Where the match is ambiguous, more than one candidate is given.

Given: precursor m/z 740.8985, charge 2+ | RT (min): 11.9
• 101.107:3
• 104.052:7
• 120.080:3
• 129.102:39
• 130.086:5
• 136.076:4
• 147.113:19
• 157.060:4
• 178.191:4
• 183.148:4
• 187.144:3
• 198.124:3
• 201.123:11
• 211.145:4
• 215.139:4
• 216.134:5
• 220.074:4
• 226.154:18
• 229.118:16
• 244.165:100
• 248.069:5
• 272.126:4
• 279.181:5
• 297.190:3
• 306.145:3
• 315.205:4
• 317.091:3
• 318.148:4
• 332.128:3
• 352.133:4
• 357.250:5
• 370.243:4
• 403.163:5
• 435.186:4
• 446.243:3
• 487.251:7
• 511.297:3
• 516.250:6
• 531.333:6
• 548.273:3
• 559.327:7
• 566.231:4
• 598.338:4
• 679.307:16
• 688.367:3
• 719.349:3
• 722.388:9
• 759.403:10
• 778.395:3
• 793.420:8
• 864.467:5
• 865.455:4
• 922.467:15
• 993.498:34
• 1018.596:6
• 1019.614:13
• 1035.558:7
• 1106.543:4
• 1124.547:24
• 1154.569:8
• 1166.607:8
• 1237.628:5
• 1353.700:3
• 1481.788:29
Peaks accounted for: 147.113 y1 | 244.165 y2 | 357.250 y3 | 688.367 y6 | 759.403 y7 | 922.467 y8 | 1035.558 y9 | 1166.607 y10 | 216.134 b2 | 315.205 b3 | 446.243 b4 | 559.327 b5 | 722.388 b6 | 793.420 b7 | 864.467 b8 | 993.498 b9 | 1124.547 b10 | 1237.628 b11 | 129.102 y1-H2O | 130.086 y1-NH3 | 226.154 y2-H2O | 198.124 b2-H2O | 297.190 b3-H2O | 1106.543 b10-H2O | 101.107 a1 | 531.333 a5 | 183.148 IP-CO internal | 211.145 IP internal | 272.126 AAE internal | 306.145 YAA internal | 318.148 SVM internal | 332.128 AEM internal | 403.163 AAEM internal | 435.186 YAAE internal | 104.052 imm M | 136.076 imm Y
Leading candidate: KSVMLYAAEMIPK [99%]
Chemical formula: C67H113N15O18S2
Theoretical neutral mass: 1479.7829 Da
Precursor mass error: -0.3 ppm
Bond coverage: 11 of 12
Neutral mass: 1479.782 Da
Residues the ladder does not order: K1-S2

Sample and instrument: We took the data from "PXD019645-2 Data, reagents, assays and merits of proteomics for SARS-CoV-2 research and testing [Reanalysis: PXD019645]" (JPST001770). Proteins were subjected to digestion with trypsin. MS/MS acquired on Orbitrap Fusion Lumos.